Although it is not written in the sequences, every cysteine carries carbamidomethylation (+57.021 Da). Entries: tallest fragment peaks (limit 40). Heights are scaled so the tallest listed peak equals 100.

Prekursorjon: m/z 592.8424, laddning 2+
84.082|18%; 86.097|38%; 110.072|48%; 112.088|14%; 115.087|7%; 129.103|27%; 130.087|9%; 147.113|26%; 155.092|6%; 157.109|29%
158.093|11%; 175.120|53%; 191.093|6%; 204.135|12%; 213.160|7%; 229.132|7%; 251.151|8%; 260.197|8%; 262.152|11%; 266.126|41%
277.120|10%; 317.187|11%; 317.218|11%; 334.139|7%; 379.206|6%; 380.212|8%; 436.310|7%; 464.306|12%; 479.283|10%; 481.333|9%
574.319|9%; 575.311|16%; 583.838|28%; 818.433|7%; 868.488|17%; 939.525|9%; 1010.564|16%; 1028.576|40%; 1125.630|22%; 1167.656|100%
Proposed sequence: RPLTSLAEAAR (secure, 99%)
Modified residues: none | Elemental formula: C50H89N17O16 | Intensity explained: 38%
Peak assignments:
175.120  y1
1028.576  y10
86.097  Imm-L/I
157.109  y1-H2O
583.838  prec-H2O++
868.488  b8
1010.564  b10
112.088  Imm-R-NH3
317.187  y3
158.093  y1-NH3
939.525  b9
818.433  y8
229.132  y2-NH3

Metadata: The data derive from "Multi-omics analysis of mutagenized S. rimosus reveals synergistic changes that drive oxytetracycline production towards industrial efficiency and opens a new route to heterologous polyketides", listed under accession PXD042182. Organism: Streptomyces rimosus subsp. rimosus. Sample conditions: material: cells. enzyme=trypsin. MS/MS acquired on Q Exactive HF. Where isotope peaks gave a fragment's charge, it was converted to its singly charged m/z.